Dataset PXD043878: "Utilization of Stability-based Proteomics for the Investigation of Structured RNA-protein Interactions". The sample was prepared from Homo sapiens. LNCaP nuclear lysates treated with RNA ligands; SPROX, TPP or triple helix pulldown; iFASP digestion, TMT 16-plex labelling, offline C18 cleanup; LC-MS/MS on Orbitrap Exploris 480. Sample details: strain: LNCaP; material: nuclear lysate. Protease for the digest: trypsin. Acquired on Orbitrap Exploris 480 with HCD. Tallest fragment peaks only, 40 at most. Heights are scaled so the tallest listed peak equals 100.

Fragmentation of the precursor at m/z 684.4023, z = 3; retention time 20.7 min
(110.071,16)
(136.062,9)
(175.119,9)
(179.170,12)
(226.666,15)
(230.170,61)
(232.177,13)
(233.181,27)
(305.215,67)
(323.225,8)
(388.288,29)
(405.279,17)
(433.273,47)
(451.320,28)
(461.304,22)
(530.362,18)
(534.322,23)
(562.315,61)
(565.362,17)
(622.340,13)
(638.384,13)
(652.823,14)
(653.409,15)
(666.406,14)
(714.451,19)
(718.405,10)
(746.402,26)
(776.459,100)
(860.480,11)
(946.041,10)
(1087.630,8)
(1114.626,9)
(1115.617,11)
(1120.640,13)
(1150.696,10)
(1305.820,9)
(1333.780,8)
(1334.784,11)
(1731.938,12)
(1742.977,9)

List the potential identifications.
* [TMTpro]-QEPSPK[TMTpro]PNNK[TMTpro], probability 0.99

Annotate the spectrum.
451.320 y(1) | 565.362 y(2) | 776.459 y(4) | 1305.820 y(6) | 653.409 y(6)++ | 433.273 b(1) | 562.315 b(2) | 746.402 b(4) | 638.384 b(6)++ | 405.279 a(1) | 534.322 a(2) | 718.405 a(4) | 530.362 internal-PK[TMTpro] | 714.451 internal-PSPK[TMTpro] | 305.215 cleaved tag

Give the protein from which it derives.
Cleavage and polyadenylation specificity factor subunit 7 (CPSF7, Q8N684), residues 57 to 66.

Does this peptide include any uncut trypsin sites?
Zero missed sites.

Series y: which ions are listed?
y1, y2, y4 and y6.